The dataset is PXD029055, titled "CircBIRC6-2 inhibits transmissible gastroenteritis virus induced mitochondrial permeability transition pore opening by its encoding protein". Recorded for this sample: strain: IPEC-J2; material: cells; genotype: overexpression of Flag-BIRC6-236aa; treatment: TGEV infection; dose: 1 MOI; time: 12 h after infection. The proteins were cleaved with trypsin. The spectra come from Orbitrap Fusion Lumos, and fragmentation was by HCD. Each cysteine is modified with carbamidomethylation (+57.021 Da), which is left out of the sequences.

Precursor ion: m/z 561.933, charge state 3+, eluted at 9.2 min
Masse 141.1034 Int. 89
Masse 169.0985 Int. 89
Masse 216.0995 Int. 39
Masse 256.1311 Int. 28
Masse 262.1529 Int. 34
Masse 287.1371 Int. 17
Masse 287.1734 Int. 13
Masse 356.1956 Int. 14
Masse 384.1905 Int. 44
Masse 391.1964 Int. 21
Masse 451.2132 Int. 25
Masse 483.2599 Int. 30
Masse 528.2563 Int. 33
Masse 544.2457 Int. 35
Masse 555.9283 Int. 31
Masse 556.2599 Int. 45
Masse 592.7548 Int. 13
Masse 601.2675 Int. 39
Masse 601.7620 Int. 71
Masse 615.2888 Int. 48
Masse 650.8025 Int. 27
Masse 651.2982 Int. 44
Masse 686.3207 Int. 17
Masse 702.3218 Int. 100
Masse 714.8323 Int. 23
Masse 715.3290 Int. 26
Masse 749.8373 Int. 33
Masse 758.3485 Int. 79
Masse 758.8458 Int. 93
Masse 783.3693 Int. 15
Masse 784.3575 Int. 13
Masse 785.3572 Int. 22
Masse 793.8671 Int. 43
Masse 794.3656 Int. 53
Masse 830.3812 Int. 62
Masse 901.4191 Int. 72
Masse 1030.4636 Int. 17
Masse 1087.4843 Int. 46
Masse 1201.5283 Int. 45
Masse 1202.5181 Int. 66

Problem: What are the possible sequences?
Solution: PASGAVNGEAQSSHESR 99%

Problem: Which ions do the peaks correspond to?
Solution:
- 262.1529: y2
- 391.1964: y3
- 528.2563: y4
- 615.2888: y5
- 702.3218: y6
- 830.3812: y7
- 901.4191: y8
- 451.2132: y8++
- 1030.4636: y9
- 1087.4843: y10
- 544.2457: y10++
- 1201.5283: y11
- 601.2675: y11++
- 650.8025: y12++
- 686.3207: y13++
- 714.8323: y14++
- 758.3485: y15++
- 793.8671: y16++
- 169.0985: b2
- 256.1311: b3
- 384.1905: b5
- 483.2599: b6
- 783.3693: b9
- 592.7548: y11-NH3++
- 749.8373: y15-NH3++
- 785.3572: y16-NH3++
- 141.1034: a2
- 356.1956: a5
- 555.9283: prec-H2O+++
- 556.2599: prec-NH3+++
- 216.0995: QS internal
- 287.1371: AQS internal
- 715.3290: y14++ isotope
- 758.8458: y15++ isotope
- 794.3656: y16++ isotope